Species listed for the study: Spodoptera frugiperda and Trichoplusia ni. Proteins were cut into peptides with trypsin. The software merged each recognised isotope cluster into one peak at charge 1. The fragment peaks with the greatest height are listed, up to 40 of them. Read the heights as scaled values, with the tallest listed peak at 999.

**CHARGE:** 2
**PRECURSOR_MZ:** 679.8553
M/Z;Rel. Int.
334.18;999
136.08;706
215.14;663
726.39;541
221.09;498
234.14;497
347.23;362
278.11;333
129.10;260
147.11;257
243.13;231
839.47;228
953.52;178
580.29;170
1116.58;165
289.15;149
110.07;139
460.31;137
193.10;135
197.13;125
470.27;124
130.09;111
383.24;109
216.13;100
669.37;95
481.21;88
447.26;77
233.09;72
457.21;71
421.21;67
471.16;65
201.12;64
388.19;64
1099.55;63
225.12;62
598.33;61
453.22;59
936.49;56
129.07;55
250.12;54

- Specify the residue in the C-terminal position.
  That is lysine (K).

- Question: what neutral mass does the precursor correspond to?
  The calculation (m/z − 1.00728) × 2 returns 1357.696 Da.

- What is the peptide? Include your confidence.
    EIYNLGAQSHVK (prob. 99%)

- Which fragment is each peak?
  imm. H (110.07) | GA internal (129.07) | y1-H2O (129.10) | y1-NH3 (130.09) | imm. Y (136.08) | y1 (147.11) | a2 (215.14) | b2-H2O (225.12) | b2 (243.13) | YN-CO internal (250.12) | YN internal (278.11) | y3 (383.24) | b3-H2O (388.19) | y4 (470.27) | y5 (598.33) | y6 (669.37) | y7 (726.39) | y8 (839.47) | y9-NH3 (936.49) | y9 (953.52) | y10-NH3 (1099.55) | y10 (1116.58)

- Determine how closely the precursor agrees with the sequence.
  Compared with the calculated m/z (679.8568), the error amounts to -2.2 ppm.

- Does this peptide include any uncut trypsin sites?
  None present.